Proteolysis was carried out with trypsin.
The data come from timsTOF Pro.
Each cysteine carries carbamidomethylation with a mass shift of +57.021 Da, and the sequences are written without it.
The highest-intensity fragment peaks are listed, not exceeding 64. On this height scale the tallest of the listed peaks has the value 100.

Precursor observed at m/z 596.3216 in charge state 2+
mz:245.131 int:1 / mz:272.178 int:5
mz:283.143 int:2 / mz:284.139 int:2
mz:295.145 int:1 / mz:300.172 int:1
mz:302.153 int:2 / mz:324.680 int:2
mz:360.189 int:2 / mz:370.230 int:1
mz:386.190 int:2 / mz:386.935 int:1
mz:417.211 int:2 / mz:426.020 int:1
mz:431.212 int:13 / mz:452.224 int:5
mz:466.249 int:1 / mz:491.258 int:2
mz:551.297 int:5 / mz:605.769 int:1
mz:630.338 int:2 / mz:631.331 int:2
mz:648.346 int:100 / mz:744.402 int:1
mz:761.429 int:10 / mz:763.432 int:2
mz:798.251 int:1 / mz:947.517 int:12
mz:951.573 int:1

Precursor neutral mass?
Evaluating 2 × (m/z − 1.00728) gives 1190.629 Da.

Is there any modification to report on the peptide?
No, none to report.

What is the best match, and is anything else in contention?
LMWIPVYGGR 99%

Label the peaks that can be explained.
| m/z | ion |
|---|---|
| 452.224 | y4 |
| 551.297 | y5 |
| 648.346 | y6 |
| 324.680 | y6^2 |
| 761.429 | y7 |
| 947.517 | y8 |
| 245.131 | b2 |
| 431.212 | b3 |
| 631.331 | y6-NH3 |
| 744.402 | y7-NH3 |
| 272.178 | int. WI-CO |
| 300.172 | int. WI |
| 360.189 | int. PVY |
| 417.211 | int. PVYG |

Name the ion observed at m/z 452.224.
The signal at m/z 452.224 corresponds to y4, namely the last 4 residues (YGGR), charge 1+.

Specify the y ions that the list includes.
y4, y5, y6, y7 and y8.

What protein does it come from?
Collagen type XIV alpha 1 chain (COL14A1, A0AC11D2D4), residues 664 to 673 (shared; other genes: 1).